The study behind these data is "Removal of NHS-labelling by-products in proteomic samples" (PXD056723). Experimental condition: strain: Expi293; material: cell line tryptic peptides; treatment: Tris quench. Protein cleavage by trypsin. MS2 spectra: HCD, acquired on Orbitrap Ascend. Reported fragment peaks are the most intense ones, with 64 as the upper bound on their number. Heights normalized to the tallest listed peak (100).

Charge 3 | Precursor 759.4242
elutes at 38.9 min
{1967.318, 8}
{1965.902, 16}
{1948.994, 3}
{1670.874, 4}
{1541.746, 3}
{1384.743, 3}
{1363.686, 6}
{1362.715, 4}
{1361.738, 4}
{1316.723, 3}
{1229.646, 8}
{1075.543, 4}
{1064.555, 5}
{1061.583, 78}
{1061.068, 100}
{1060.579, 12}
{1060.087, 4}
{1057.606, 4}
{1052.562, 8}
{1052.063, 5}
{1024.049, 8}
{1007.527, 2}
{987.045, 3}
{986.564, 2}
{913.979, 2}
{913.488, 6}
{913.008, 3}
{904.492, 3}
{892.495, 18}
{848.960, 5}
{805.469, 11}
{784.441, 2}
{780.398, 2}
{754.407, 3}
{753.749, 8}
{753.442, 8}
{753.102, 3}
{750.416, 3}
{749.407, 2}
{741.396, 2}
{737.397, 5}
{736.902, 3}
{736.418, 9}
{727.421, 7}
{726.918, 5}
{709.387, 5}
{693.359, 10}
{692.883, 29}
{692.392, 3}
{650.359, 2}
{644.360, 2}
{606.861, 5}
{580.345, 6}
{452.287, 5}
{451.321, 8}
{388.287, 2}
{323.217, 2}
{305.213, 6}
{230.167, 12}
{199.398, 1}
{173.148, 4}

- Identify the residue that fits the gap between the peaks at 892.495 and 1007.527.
  Gap 115.032: aspartate (D), residue mass 115.027.

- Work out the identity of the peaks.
  y1 451.321, y4 805.469, y5 892.495, y6 1007.527, y7 1064.555, y9^2+ 784.441, y11^2+ 913.008, b1 452.287, b2 580.345, b3 709.387, b5^2+ 606.861, b7^2+ 692.883, b8^2+ 736.418, b10^2+ 848.960, b11^2+ 913.488, b11-18^2+ 904.492, precursor-17^3+ 753.749, int. K[TMTpro]GDS 692.392, whole tag 305.213

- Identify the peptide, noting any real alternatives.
  [TMTpro]-FQEAK[TMTpro]GDSPQEK[TMTpro], probability 0.99

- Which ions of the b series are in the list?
  b1, b2, b3, b5, b7, b8, b10 and b11.

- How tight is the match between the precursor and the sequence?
  The error is -5.4 ppm relative to the theoretical m/z of 759.4283.

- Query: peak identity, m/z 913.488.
  The m/z 913.488 peak is b11^2+, meaning the first 11 residues (FQEAKGDSPQE), charge 2+.